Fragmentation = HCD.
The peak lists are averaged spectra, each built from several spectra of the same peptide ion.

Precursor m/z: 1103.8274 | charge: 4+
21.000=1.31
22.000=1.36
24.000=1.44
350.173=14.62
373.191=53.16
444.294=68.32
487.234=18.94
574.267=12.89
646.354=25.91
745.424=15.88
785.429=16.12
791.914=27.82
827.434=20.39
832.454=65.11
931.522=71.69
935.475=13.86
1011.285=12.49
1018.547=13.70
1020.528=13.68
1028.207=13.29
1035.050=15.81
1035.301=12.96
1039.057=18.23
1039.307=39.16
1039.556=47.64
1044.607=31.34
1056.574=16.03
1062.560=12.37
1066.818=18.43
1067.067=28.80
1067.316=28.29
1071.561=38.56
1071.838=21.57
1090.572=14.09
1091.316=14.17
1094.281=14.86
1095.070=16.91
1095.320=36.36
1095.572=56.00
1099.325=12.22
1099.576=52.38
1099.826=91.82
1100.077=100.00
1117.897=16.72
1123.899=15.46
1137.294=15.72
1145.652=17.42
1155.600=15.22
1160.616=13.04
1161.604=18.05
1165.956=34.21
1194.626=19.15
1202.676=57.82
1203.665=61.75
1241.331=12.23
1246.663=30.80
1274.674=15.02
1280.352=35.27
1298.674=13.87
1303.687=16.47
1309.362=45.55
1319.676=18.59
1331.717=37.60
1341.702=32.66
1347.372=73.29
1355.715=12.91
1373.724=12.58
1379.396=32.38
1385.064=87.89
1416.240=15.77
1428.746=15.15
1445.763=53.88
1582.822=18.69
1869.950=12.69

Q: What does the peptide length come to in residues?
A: Residues: 40.

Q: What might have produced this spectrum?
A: MQLNSTEISELIKQRIAQFNVVSEAHNEGTIVSVSDGVIR
Confidence: confident
Could also be: none close

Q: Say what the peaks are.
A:
1100.077,precursor-NH3⁴⁺ 2nd isotope
1099.826,precursor-NH3⁴⁺ isotope
1385.064,y(38)³⁺
1347.372,y(37)³⁺
931.522,y(9)
444.294,y(4)
832.454,y(8)
1203.665,y(12) isotope
1202.676,y(12)
1445.763,y(14)
373.191,b(3)
1099.576,precursor-NH3⁴⁺
1039.556,y(38)⁴⁺ 2nd isotope
1309.362,y(36)³⁺
1039.307,y(38)⁴⁺ isotope
1331.717,y(13)
1280.352,y(35)³⁺
1165.956,y(32)³⁺
1044.607,y(10)
1246.663,y(34)³⁺
791.914,y(15)²⁺
646.354,y(6)
827.434,y(16)²⁺
487.234,b(4)
1582.822,y(15)
1039.057,y(38)⁴⁺
1145.652,y(11)
745.424,y(7)
1428.746,y(14)-NH3
935.475,y(18)²⁺
1018.547,y(28)³⁺
574.267,b(5)
1869.950,y(18)
1099.325,precursor-H2O⁴⁺